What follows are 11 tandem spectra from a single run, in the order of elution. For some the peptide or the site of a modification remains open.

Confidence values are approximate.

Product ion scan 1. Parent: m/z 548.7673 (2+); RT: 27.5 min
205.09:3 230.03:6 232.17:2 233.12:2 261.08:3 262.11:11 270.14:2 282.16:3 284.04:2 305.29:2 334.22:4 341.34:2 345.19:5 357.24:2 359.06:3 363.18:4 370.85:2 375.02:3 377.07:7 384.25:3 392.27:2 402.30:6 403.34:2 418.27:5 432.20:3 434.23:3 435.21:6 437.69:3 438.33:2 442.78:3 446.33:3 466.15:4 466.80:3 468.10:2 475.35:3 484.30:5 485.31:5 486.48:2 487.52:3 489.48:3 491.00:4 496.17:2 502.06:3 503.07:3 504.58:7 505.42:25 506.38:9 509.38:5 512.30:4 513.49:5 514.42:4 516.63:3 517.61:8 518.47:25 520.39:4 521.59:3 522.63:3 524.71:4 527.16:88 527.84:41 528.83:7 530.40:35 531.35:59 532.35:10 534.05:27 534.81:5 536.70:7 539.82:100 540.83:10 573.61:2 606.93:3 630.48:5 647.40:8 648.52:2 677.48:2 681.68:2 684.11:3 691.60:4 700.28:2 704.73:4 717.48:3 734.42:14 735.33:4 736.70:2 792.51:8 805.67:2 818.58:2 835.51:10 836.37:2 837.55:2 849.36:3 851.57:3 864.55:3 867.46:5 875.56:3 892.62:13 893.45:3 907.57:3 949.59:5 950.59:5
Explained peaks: nothing assigned
Proposed peptide: no reliable match
Observed mass: 1095.520 Da

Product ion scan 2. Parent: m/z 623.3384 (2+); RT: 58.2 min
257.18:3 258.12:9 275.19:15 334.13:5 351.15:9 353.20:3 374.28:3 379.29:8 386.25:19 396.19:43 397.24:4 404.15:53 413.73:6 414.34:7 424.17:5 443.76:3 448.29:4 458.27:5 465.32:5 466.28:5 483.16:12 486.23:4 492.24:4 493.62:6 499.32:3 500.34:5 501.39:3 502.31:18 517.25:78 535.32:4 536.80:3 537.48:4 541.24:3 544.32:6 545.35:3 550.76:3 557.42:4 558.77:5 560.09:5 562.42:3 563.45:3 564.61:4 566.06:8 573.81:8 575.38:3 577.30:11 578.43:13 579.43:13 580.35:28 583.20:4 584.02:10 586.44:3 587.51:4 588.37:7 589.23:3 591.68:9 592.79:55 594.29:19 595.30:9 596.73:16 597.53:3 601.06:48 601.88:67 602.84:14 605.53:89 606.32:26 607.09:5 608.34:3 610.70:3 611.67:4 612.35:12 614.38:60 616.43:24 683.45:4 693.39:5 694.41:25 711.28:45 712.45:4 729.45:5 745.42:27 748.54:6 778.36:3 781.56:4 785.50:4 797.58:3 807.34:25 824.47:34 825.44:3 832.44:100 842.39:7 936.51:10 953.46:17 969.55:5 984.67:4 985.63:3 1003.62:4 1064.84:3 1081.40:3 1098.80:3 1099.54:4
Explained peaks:
  275.19 y2 +QK
  404.15 y3 +E
  517.25 y4 +L
  616.43 y5 +V
  745.42 y6 +E
  832.44 y7 +S
  1003.62 y8 +K(carb)
  502.31 y8++
  414.34 b3 +ELK(carb)
  729.45 b6 +SEV
  842.39 b7 +L
  1099.54 b9 +EQ
  257.18 y2-H2O
  258.12 y2-NH3
  499.32 y4-H2O
  396.19 b3-H2O
  483.16 b4-H2O
  612.35 b5-H2O
  711.28 b6-H2O
  824.47 b7-H2O
  953.46 b8-H2O
  386.25 a3 or y3-H2O
  614.38 precursor-H2O++
Proposed peptide: ELK(carb)SEVLEQK
Reliability: fairly high
Bonds covered: 8 of 9
Observed mass: 1244.662 Da

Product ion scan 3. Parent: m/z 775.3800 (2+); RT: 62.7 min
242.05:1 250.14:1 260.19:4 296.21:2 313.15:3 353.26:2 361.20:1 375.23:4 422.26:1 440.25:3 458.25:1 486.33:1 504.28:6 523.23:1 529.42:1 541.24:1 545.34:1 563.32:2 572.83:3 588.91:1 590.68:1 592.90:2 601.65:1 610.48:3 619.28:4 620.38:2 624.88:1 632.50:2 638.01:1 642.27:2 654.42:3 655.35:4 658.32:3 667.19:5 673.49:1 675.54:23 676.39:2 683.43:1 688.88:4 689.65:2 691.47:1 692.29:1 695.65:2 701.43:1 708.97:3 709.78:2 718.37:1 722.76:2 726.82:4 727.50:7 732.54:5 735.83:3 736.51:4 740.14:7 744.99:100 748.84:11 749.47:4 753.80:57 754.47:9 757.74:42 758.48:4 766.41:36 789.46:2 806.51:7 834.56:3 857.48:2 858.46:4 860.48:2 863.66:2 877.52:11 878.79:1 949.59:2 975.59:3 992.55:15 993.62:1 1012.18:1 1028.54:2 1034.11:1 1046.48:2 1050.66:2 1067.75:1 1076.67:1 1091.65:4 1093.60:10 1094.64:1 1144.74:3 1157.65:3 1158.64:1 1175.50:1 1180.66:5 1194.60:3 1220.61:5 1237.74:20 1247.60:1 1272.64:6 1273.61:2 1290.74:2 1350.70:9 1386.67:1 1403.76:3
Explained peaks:
  260.19 y2 +LK
  375.23 y3 +D
  504.28 y4 +E
  675.54 y5 +K(carb)
  806.51 y6 +M
  877.52 y7 +A
  992.55 y8 +D
  1093.60 y9 +T
  1180.66 y10 +S
  1237.74 y11 +G
  619.28 y11++
  1350.70 y12 +I
  313.15 b3 +QAI
  1290.74 b12
  658.32 y5-NH3
  860.48 y7-NH3
  975.59 y8-NH3
  1220.61 y11-NH3
  440.25 b5-NH3
  655.35 b7-H2O
  727.50 b8-NH3
  858.46 b9-NH3
  1157.65 b11-H2O
  1272.64 b12-H2O
  766.41 precursor-H2O++
  676.39 y5 M+1
  993.62 y8 M+1
  1094.64 y9 M+1
Proposed peptide: QAIGSTDAMK(carb)EDLK
Reliability: fairly high
Bonds covered: 11 of 13
Observed mass: 1548.745 Da

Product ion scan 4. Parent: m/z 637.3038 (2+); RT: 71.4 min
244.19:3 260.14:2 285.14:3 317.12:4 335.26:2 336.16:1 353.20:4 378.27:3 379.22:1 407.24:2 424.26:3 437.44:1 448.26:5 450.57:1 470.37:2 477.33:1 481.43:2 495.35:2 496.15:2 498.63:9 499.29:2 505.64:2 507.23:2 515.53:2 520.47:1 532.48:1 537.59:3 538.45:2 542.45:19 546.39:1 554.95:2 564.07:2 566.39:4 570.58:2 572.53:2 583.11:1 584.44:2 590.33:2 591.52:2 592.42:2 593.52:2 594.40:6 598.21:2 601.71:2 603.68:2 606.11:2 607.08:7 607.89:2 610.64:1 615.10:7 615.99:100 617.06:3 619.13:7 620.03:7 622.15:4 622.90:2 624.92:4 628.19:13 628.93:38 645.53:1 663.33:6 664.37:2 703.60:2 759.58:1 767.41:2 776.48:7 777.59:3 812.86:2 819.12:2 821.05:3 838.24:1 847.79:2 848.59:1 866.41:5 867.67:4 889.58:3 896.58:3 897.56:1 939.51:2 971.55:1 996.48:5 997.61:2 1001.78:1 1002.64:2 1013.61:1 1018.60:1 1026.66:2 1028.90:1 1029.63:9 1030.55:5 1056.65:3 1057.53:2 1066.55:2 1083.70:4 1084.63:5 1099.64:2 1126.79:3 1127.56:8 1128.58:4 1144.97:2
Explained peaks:
  378.27 y3 +C(cam)AK
  507.23 y4 +E
  663.33 y5 +R
  776.48 y6 +I
  939.51 y7 +Y
  996.48 y8 +G
  1083.70 y9 +S
  542.45 y9++
  335.26 b3 +(carb)-FSG
  896.58 b7
  1056.65 b8 +C(cam)
  1127.56 b9 +A
  1066.55 y9-NH3
  260.14 b2-H2O
  317.12 b3-H2O
  498.63 y8++ or b4
  628.19 precursor-H2O++
  664.37 y5 M+1
  777.59 y6 M+1
  897.56 b7 M+1
  997.61 y8 M+1
  1057.53 b8 M+1
  1128.58 b9 M+1
Proposed peptide: (carb)-FSGYIREC(cam)AK
Reliability: fairly high
Bonds covered: 9 of 9
Observed mass: 1272.593 Da

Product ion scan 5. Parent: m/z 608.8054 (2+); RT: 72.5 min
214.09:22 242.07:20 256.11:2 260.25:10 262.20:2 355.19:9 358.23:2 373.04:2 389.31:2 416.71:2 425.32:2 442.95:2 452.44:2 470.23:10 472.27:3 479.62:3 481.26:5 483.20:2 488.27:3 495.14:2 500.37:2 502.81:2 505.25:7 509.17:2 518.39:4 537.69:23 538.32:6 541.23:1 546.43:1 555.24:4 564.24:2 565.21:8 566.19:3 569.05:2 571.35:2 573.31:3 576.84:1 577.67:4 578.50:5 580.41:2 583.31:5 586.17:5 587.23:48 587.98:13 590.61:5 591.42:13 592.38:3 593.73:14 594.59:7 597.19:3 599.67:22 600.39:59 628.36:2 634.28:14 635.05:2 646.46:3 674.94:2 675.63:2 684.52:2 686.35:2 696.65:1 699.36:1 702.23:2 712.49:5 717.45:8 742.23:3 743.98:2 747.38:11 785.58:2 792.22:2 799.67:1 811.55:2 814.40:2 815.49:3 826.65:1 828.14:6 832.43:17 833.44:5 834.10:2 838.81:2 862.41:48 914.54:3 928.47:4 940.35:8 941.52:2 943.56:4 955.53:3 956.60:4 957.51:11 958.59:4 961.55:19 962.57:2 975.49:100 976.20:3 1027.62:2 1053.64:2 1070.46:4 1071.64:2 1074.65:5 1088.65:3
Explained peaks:
  262.20 y2 +DK
  505.25 y4 +NE
  634.28 y5 +E
  747.38 y6 +I
  862.41 y7 +D
  975.49 y8 +I
  1088.65 y9 +L
  242.07 b2 +(cam)-AL
  355.19 b3 +I
  470.23 b4 +D
  583.31 b5 +I
  712.49 b6 +E
  955.53 b8 +NE
  957.51 y8-H2O
  214.09 a2
  599.67 precursor-H2O++
  958.59 y8-H2O M+1
Proposed peptide: (cam)-ALIDIENEDK
Reliability: low
Observed mass: 1215.596 Da

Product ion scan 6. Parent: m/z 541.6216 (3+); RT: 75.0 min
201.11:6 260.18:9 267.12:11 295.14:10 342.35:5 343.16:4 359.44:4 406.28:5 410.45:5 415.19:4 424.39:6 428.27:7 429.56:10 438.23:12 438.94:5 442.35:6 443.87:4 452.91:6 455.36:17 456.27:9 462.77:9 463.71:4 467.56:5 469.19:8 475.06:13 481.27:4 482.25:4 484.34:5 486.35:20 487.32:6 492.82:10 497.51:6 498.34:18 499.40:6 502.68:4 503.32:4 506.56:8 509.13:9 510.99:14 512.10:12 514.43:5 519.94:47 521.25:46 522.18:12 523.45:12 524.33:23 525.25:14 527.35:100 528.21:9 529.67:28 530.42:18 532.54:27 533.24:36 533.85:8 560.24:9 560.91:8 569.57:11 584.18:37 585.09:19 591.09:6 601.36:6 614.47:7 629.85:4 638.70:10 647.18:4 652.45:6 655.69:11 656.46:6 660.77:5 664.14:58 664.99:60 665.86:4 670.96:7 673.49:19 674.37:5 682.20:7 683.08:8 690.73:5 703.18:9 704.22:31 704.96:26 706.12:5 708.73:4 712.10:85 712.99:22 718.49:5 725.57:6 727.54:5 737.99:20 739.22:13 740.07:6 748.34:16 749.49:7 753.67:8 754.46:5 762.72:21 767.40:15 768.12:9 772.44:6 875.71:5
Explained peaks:
  260.18 y2 +IK
  486.35 y4 +PE
  601.36 y5 +D
  748.34 y6 +F
  638.70 y10++
  712.10 y11++ +F
  762.72 y12++ +T
  201.11 b2 +VT
  438.23 b7++
  569.57 b9++ +FD
  673.49 b11-H2O++
  475.06 y8++ or y11+++
  487.32 y4 M+1
  749.49 y6 M+1
Proposed peptide: VTFK(carb)REAFDPEIK
Reliability: medium
Observed mass: 1621.843 Da

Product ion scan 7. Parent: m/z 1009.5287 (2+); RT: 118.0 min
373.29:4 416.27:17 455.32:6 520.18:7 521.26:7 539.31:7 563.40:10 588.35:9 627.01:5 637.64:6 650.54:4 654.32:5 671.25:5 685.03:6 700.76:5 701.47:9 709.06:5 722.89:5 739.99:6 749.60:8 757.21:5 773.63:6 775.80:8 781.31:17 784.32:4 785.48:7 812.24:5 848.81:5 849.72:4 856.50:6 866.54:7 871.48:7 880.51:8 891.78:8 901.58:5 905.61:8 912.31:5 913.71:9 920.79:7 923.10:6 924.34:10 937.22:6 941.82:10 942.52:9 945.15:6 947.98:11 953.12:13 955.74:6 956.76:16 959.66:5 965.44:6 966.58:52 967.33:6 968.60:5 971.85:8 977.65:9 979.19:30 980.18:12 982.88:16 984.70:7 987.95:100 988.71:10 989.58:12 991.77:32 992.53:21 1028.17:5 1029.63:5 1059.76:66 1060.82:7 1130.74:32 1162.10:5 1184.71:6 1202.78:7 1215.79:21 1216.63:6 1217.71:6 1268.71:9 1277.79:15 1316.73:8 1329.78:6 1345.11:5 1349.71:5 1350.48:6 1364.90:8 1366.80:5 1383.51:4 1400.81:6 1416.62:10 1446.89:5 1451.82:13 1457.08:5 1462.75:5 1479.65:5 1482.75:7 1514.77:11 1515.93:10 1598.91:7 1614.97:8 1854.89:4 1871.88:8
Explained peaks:
  749.60 y6
  1059.76 y9 +PVN
  1130.74 y10 +A
  1277.79 y11 +F
  1364.90 y12 +S
  1451.82 y13 +S
  1614.97 y14 +Y
  654.32 b5
  959.66 b8 +SFA
  1383.51 b12
  1482.75 b13 +V
  1871.88 b16 +IYI
  913.71 y16-H2O++
  871.48 b7-NH3
  942.52 b8-NH3
  1366.80 b12-NH3
  1854.89 b16-NH3
  539.31 a4
  1060.82 y9 M+1
Proposed peptide: (carb)-MTKYSSFAPVNNVIYIK
Reliability: medium
Alternative assignments: MTK(carb)YSSFAPVNNVIYIK (very low)
Observed mass: 2017.043 Da

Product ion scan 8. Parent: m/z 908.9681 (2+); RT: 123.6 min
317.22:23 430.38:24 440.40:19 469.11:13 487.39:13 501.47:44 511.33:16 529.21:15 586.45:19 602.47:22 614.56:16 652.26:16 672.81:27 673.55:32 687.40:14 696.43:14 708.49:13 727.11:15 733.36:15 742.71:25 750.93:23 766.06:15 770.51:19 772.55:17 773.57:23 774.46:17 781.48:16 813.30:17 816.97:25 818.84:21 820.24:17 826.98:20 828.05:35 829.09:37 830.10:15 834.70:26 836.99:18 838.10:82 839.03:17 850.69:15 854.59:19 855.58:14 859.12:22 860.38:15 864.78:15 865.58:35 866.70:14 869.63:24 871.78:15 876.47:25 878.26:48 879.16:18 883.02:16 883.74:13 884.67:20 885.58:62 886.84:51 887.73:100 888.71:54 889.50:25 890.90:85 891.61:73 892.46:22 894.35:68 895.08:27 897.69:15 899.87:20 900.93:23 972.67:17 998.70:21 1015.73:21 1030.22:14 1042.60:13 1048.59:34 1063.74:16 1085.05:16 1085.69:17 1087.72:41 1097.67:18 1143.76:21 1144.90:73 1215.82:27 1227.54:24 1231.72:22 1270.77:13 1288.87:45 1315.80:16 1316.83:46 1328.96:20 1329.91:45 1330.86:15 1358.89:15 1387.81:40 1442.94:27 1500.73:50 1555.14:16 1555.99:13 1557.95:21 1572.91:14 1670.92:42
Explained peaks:
  317.22 y3 +GIK
  501.47 y5 +AL
  614.56 y6 +I
  742.71 y7 +Q
  871.78 y8 +E
  972.67 y9 +T
  1087.72 y10 +D
  1144.90 y11 +G
  1231.72 y12 +S
  1288.87 y13 +G
  838.10 y17++
  586.45 b6
  673.55 b7 +S
  1316.83 b13
  1387.81 b14 +A
  1500.73 b15 +L
  1557.95 b16 +G
  1670.92 b17 +I
  854.59 y8-NH3
  1270.77 y13-H2O
  440.40 b4-H2O
  511.33 b5-H2O
  430.38 y4 or a4
Proposed peptide: (carb)-VLDSAGSGDTEQIALGIK
Reliability: fairly high
Bonds covered: 14 of 17
Observed mass: 1815.922 Da

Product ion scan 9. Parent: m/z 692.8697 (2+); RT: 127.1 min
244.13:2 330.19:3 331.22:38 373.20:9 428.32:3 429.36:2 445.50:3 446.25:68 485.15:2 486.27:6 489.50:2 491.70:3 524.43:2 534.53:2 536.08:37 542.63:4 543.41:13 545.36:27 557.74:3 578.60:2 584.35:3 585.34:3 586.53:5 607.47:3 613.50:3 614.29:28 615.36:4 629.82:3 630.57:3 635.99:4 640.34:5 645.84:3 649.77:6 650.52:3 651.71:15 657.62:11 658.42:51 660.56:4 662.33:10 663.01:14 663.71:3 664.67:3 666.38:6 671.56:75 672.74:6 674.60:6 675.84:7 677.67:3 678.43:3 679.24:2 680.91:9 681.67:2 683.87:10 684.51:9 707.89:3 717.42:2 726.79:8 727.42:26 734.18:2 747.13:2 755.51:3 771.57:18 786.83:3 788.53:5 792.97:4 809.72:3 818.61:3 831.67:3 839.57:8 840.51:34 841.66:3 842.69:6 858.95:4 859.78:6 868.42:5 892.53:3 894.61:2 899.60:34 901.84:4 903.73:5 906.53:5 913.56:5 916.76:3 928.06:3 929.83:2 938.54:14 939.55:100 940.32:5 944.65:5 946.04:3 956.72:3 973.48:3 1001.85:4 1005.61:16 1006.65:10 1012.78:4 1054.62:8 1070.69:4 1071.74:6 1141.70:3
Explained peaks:
  331.22 y3 +PSK
  446.25 y4 +D
  545.36 y5 +V
  658.42 y6 +I
  771.57 y7 +I
  899.60 y9 +GA
  1141.70 y11 +EL
  244.13 b2 +(carb)-AE
  373.20 b3 +E
  486.27 b4 +L
  543.41 b5 +G
  614.29 b6 +A
  727.42 b7 +I
  840.51 b8 +I
  939.55 b9 +V
  1054.62 b10 +D
  683.87 precursor-H2O++
  615.36 b6 M+1
  841.66 b8 M+1
Proposed peptide: (carb)-AEELGAIIVDPSK
Reliability: fairly high
Bonds covered: 9 of 12
Observed mass: 1383.725 Da

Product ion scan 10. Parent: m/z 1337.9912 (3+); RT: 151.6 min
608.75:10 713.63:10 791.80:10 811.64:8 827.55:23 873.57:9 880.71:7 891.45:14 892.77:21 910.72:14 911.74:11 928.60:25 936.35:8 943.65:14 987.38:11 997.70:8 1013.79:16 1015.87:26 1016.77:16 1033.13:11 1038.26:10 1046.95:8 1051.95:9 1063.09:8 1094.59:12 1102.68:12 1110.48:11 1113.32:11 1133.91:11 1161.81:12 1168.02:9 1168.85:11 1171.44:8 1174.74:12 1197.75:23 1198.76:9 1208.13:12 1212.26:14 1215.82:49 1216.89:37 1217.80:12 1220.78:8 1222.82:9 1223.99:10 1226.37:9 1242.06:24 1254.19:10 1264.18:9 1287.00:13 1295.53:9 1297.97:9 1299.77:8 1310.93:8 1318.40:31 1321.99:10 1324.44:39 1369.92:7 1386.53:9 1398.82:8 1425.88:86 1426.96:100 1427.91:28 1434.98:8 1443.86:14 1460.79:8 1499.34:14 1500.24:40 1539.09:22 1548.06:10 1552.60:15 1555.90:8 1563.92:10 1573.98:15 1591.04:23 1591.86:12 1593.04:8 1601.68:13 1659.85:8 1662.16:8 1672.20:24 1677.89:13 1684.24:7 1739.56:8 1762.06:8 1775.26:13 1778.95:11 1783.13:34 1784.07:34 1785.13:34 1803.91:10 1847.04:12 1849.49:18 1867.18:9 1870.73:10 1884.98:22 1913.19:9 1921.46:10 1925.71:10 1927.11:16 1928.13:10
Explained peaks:
  811.64 y7
  910.72 y8 +V
  1215.82 y11 +PAH
  1425.88 y13 +PL
  1539.09 y14 +L
  1783.13 y16 +PF
  1927.11 y18 +GS
  1386.53 y25++
  1499.34 y27++ +PE
  827.55 b8
  928.60 b9 +T
  1015.87 b10 +S
  1443.86 b14
  1591.04 b15 +F
  1677.89 b16 +S
  1778.95 b17 +T
  1601.68 b30++
  1197.75 y11-H2O
  1310.93 y12-H2O
  997.70 b10-H2O
  1426.96 b14-NH3
  1573.98 b15-NH3
  1762.06 b17-NH3
  1016.77 b10 M+1
  1198.76 y11-H2O M+1
  1216.89 y11 M+1
  1427.91 b14-NH3 M+1
  1591.86 b15 M+1
  1784.07 y16 M+1
  1928.13 y18 M+1
Proposed peptide: (carb)-LAGTERGVTSPETTFSTC(cam)FGSPFLPLPAHVYAEMLGK
Reliability: very low
Observed mass: 4010.952 Da

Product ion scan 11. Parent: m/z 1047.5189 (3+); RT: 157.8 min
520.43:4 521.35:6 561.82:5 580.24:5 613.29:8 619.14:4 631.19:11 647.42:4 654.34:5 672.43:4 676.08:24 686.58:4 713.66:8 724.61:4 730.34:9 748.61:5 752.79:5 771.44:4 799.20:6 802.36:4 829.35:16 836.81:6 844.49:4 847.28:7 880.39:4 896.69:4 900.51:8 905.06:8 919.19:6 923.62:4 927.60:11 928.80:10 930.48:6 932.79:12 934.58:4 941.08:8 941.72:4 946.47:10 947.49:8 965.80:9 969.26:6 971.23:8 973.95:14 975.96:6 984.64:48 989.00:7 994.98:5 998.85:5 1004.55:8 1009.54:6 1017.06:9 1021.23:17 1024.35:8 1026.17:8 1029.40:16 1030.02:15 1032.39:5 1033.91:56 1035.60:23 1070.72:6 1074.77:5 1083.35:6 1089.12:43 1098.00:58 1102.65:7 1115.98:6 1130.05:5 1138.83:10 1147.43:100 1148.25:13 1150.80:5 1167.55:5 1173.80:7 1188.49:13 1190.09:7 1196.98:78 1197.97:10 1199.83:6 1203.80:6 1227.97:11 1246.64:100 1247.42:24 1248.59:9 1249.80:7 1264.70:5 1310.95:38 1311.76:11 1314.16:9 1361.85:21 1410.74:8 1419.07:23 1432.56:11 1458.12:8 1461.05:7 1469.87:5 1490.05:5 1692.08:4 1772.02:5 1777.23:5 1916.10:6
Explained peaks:
  521.35 y4
  880.39 y7 +TEE
  1009.54 y8 +E
  561.82 y9++ +L
  984.64 y17++
  1033.91 y18++ +V
  1098.00 y19++ +Q
  1147.43 y20++ +V
  1196.98 y21++ +V
  1361.85 y24++ +TEV
  1419.07 y25++ +D
  1469.87 y26++ +T
  847.28 b8
  946.47 b9 +V
  1432.56 y13-H2O
  1089.12 y19-H2O++
  1138.83 y20-H2O++
  631.19 b6-H2O
  730.34 b7-H2O
  829.35 b8-H2O
  1310.95 b24++ or y23++
Proposed peptide: SDTDTEVVVQVIEQFVN(deam)GGLETEEAFRK
Reliability: fairly high
Alternative assignments: SDTDTEVVVQVIEQ(deam)FVNGGLETEEAFRK (very low)
Bonds covered: 12 of 27
Observed mass: 3139.535 Da

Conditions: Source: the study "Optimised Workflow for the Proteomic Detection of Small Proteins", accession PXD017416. Origin (species): Bacillus subtilis subsp. subtilis str. 168. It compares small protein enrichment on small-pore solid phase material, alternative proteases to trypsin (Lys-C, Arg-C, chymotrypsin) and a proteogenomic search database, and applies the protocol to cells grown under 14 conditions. Recorded for this sample: strain: 168 trp+; material: cells; extract: Lys-C digest; method: LTQ Orbitrap Elite, CID. Protein digestion was performed with trypsin. Which fragmentation method? CID. Fragment tolerance: 0.5 m/z.